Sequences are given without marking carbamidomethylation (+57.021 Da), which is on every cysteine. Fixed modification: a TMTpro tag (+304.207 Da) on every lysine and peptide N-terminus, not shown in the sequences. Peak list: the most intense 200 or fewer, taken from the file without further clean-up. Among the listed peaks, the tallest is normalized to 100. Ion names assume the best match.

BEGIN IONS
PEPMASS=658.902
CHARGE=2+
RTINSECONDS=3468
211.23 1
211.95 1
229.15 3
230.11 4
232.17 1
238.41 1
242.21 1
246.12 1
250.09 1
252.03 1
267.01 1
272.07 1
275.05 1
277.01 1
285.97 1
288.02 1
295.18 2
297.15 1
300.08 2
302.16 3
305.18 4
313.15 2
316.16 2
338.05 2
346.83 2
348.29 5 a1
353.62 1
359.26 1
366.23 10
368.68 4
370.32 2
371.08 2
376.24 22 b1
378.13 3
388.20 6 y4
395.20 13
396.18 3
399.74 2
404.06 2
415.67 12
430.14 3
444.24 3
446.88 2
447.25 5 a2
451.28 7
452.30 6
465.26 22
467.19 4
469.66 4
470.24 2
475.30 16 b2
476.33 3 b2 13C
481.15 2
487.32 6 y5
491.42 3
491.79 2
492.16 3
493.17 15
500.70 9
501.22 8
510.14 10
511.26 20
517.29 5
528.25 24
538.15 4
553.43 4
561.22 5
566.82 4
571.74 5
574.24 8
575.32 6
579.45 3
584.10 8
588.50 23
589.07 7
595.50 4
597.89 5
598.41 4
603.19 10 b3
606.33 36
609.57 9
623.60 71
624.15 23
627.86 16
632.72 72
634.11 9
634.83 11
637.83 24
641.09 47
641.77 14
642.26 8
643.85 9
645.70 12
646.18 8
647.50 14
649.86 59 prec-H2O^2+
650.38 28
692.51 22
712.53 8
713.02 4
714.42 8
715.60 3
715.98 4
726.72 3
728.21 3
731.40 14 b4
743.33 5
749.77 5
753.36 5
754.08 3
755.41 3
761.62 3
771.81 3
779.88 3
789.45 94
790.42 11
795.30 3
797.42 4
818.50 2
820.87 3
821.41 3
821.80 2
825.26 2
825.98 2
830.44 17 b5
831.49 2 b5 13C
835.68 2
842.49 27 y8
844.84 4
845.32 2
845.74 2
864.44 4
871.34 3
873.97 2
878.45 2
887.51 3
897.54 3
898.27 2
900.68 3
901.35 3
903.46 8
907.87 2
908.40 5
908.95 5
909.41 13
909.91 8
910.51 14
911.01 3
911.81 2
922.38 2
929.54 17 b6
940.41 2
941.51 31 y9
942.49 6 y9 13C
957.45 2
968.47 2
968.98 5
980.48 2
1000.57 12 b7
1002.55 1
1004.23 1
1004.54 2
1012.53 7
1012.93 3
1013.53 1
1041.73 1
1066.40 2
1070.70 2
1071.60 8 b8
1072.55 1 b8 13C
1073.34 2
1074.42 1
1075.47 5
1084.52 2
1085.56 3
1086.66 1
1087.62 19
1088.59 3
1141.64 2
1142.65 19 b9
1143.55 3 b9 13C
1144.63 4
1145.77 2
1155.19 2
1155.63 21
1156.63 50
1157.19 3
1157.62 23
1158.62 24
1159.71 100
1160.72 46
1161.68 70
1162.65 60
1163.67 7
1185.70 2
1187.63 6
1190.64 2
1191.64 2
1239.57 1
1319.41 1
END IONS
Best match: AVQQVVAAAR (probable, 90%)
Mods: only the fixed ones; Formula: C51[13C]7H102N16[15N]2O16; Monoisotopic mass: 1315.7897 Da; Share of listed intensity explained: 16%; Backbone bonds with an ion: 9 of 9; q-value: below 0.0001; From protein: DNA polymerase III subunit delta (KY5_2680c, A0A291Q824); Protein positions: 28-37; Species: Streptomyces formicae

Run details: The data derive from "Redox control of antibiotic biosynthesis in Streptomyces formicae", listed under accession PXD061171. The origin of the sample is Streptomyces formicae. Experimental condition: material: whole-cell biomass; medium: SFM agar; time: 5 days growth. The proteins underwent trypsin digestion. The instrument in this experiment was Orbitrap Eclipse; ions were fragmented by CID. Expect fragment mass errors of up to 0.5 m/z.